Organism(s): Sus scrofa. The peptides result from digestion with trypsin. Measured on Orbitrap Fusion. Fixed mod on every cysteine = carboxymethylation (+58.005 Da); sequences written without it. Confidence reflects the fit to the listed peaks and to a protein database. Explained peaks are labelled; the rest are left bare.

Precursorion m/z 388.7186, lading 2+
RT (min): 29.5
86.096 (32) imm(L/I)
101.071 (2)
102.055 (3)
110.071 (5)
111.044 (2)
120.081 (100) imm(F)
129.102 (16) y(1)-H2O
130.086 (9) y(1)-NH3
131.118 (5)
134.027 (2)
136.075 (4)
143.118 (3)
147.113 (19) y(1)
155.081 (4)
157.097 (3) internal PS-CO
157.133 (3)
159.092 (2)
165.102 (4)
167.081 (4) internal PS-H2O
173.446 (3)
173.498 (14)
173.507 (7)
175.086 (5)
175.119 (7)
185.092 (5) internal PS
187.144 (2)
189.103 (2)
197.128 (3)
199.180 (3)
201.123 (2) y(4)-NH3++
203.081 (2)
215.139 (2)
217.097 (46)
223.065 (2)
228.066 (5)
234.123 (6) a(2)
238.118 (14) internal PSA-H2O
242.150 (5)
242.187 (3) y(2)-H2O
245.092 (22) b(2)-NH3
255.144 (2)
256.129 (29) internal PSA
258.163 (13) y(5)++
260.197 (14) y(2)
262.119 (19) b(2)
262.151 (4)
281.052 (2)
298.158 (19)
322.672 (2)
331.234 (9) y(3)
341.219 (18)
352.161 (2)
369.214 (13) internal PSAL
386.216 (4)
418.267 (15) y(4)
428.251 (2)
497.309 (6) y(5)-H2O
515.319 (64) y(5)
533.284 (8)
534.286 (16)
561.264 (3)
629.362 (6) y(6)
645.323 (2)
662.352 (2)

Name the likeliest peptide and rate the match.
FNPSALK - 0.99

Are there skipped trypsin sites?
There are none.